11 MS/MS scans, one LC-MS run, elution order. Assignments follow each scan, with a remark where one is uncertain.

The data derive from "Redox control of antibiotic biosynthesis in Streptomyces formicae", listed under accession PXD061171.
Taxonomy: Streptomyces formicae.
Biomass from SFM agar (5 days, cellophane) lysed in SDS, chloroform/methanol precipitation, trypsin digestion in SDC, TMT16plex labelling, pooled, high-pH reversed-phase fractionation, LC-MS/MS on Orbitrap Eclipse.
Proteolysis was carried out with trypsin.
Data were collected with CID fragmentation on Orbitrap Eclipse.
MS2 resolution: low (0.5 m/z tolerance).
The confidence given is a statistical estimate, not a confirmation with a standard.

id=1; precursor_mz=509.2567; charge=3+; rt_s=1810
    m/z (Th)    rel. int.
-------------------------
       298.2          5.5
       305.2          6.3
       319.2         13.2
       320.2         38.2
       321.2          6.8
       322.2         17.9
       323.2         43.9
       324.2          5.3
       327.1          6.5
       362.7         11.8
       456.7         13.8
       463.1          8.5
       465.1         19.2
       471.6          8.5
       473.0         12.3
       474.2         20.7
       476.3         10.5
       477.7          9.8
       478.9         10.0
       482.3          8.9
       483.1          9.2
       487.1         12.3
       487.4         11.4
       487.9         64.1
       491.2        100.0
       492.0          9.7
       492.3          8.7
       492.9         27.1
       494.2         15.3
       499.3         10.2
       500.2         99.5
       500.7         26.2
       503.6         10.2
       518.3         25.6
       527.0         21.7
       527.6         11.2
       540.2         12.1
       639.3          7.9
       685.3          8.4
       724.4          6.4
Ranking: unknown

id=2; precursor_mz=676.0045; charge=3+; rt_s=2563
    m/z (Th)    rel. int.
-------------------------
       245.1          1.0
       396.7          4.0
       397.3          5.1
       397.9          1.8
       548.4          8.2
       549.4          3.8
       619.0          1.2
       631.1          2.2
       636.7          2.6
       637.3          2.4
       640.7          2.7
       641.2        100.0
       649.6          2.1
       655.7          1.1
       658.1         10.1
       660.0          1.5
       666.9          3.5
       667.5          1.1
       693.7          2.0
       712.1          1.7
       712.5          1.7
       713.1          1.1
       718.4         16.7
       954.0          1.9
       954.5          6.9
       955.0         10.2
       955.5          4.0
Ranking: unknown

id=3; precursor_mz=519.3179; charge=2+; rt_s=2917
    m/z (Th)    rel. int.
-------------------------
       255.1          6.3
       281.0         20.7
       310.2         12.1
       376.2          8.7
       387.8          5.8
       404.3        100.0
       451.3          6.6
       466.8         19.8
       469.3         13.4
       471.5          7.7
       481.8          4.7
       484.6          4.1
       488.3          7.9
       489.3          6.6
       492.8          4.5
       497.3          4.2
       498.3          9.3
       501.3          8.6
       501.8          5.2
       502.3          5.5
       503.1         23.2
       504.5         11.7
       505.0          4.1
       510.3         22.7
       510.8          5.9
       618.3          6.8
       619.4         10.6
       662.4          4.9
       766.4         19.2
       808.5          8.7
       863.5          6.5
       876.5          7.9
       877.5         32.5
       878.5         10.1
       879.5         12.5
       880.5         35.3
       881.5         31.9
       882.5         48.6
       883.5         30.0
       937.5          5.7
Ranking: unknown

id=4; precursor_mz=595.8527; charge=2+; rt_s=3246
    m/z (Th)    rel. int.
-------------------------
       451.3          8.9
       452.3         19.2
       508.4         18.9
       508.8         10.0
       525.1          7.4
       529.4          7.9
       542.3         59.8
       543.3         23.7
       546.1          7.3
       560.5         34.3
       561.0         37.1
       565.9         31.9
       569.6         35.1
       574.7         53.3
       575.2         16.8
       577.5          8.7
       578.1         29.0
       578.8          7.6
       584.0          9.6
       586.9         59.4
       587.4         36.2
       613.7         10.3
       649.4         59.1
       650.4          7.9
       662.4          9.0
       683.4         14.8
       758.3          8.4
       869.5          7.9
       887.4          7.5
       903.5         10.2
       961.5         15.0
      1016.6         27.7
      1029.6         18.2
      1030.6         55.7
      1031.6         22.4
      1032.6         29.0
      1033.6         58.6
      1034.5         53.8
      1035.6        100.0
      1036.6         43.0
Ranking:
1. [TMTpro]-GYHLGALR	very low, 30%
2. none of these	medium, 70%
Interpreted peaks: b6++ at 452.3, b7++ at 508.8, b2 at 525.1, y5 at 529.4, precursor-H2O++ at 586.9, b3 at 662.4, b6 at 903.5, b7 at 1016.6

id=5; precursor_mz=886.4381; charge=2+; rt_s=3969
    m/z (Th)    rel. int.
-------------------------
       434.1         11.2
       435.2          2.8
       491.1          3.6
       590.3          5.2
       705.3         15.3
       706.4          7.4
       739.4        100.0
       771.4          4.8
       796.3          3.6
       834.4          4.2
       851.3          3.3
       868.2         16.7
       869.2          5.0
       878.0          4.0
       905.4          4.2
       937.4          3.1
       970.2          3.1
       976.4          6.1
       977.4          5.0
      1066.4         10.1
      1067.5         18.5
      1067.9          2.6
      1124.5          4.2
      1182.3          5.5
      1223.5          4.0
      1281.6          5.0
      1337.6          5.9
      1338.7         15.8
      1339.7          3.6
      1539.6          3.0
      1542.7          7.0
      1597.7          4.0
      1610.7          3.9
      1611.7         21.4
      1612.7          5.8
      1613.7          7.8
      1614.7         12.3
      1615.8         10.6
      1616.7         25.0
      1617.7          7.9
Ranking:
1. [TMTpro]-GEVDEAAFVDC[Carbamidomethyl]VR at M+1	fairly high, 90%
Interpreted peaks: y3 at 434.1, y3 M+1 at 435.2, b2 at 491.1, b3 at 590.3, b4 at 705.3, b4 M+1 at 706.4, b5 at 834.4, b6 at 905.4, y8 at 937.4, b7 at 976.4, y9 at 1066.4, b10 at 1337.6

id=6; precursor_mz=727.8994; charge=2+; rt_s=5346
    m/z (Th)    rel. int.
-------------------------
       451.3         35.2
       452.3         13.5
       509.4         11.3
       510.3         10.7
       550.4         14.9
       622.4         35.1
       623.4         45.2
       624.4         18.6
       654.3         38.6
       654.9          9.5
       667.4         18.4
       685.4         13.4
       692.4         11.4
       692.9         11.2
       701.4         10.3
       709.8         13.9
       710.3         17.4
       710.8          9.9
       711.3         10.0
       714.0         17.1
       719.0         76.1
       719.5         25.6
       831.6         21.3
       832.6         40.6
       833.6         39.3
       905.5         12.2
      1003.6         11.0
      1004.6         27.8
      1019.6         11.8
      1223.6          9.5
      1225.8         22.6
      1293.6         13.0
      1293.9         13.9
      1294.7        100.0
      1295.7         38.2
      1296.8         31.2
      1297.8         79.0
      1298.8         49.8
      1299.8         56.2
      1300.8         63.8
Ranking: no peptide assigned

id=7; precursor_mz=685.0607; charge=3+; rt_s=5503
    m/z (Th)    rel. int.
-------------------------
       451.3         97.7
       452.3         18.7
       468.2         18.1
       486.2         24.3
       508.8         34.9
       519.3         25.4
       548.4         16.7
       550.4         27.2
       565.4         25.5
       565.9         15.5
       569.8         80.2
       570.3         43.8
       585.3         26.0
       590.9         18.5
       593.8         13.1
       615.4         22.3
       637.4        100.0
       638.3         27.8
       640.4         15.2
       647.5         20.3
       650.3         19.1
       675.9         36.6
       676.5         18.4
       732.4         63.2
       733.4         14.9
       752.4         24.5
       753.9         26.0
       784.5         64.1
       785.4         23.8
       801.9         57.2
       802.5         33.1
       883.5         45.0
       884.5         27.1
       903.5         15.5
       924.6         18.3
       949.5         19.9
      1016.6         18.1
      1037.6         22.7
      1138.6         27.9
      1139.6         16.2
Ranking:
1. [TMTpro]-RWAWILDEEVK[TMTpro]	very low, 35%
2. none of these	medium, 65%
Interpreted peaks: y1 at 451.3, y1 M+1 at 452.3, y6++ at 519.3, y2 at 550.4, b6++ at 565.9, b2 at 647.5, b9++ at 752.4, b10++ at 801.9

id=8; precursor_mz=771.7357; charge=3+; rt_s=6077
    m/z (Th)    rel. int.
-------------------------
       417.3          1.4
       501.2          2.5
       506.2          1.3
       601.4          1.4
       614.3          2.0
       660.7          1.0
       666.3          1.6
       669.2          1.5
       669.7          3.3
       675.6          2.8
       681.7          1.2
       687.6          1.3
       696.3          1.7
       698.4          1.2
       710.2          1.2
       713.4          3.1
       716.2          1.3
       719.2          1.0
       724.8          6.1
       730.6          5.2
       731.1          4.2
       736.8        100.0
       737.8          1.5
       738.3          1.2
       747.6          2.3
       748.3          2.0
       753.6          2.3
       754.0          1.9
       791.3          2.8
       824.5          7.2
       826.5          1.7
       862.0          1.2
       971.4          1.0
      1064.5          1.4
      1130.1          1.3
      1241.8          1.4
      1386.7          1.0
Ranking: no reliable match

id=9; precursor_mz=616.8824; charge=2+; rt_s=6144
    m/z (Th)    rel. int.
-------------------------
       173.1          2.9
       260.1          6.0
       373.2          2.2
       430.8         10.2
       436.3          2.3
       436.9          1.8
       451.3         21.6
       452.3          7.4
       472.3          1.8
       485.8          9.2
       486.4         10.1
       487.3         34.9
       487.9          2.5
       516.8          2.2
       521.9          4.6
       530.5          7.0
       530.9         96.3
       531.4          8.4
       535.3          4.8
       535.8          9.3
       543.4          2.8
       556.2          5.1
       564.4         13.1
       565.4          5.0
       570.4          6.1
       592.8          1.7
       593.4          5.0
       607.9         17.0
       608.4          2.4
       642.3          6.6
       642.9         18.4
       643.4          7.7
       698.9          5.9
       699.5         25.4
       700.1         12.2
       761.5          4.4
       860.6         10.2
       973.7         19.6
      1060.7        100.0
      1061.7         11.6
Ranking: not identified

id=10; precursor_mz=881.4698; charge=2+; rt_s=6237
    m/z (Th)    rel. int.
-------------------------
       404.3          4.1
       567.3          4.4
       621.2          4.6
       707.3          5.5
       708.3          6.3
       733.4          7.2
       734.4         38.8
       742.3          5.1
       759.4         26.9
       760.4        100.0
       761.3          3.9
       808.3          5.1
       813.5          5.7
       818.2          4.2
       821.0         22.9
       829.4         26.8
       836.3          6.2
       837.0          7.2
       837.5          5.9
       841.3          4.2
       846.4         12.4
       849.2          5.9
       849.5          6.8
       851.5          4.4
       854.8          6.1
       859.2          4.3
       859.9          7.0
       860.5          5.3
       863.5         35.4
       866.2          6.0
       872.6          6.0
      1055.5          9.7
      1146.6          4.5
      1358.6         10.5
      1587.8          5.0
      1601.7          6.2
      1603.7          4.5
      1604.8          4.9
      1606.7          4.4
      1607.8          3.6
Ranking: unassigned

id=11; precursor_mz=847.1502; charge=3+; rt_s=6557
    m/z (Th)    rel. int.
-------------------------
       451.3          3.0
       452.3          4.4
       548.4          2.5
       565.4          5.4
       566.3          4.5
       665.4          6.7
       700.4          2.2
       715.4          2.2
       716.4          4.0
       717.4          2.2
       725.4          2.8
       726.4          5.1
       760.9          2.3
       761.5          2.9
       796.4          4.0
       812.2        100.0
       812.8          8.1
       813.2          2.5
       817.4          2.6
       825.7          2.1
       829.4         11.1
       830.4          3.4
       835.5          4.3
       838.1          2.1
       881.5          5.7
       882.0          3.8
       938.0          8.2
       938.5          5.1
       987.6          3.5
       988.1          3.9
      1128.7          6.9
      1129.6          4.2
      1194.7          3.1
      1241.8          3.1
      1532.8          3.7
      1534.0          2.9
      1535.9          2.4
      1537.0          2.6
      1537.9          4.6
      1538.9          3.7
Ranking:
1. [TMTpro]-LADVGGPSAGLMFALGIVDK[TMTpro]	fairly high, 90%
Interpreted peaks: y1 at 451.3, y2-H2O at 548.4, b10++ at 565.4, y3 at 665.4, y11-H2O++ at 725.4, b14++ at 796.4, y5 at 835.5, b17++ at 938.0, b18++ at 987.6, b10 at 1129.6